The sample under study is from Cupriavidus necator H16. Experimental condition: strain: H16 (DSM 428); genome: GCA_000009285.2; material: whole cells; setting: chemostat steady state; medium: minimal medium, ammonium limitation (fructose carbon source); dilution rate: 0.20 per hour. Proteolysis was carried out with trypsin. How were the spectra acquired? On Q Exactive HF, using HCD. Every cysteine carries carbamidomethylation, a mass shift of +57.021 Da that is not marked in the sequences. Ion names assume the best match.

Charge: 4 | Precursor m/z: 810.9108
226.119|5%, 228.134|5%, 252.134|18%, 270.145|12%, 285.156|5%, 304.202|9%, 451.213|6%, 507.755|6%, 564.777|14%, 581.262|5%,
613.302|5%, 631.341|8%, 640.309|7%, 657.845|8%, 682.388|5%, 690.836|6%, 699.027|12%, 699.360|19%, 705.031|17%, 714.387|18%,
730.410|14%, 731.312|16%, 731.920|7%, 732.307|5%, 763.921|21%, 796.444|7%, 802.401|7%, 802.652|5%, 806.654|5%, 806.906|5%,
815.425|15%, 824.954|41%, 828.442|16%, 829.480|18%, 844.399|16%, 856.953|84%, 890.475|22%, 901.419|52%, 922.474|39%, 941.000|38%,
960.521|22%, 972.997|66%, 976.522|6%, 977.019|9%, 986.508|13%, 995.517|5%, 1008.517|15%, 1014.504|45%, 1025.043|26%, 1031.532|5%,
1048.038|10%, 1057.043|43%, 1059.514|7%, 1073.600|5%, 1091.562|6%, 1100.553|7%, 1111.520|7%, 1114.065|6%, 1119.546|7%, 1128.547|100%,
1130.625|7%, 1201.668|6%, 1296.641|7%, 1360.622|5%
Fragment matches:
228.134: LN internal
252.134: PAT-H2O internal
270.145: PAT internal
285.156: GLN internal
451.213: b8²⁺
507.755: b9²⁺
564.777: b10²⁺
613.302: b11²⁺
640.309: b12-NH3²⁺
657.845: y11²⁺
682.388: y12-CH4SO²⁺
690.836: b13-NH3²⁺
705.031: y19³⁺
714.387: y12²⁺
731.312: b6
731.920: y13-CH4SO²⁺
763.921: y13²⁺
796.444: y14-CH4SO²⁺
806.654: p-NH3⁴⁺
806.906: p-NH3⁴⁺ isotope
815.425: y7
824.954: y15-CH4SO²⁺
828.442: y14²⁺
844.399: b7
856.953: y15²⁺
890.475: y16-CH4SO²⁺
901.419: b8
922.474: y16²⁺
941.000: y17-CH4SO²⁺
972.997: y17²⁺
976.522: y18-CH4SO²⁺
977.019: y18-CH4SO²⁺ isotope
986.508: a9
995.517: y9-CH4SO
1008.517: y18²⁺
1014.504: b9
1025.043: y19-CH4SO²⁺
1048.038: y19-H2O²⁺
1057.043: y19²⁺
1059.514: y9
1091.562: b20²⁺
1100.553: a10
1111.520: b10-NH3
1114.065: y20²⁺
1128.547: b10
1296.641: b12
Match: AIRDCDLGLNPATMGEVIRVPM[+15.9949]PALTEER
ID confidence: high, 99%
Calculated mass: 3239.6101 Da
Precursor mass error: +1.2 ppm
Explained intensity: 84%
Backbone bonds with an ion: 15 of 28
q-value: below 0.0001
Precursor neutral mass: 3239.614 Da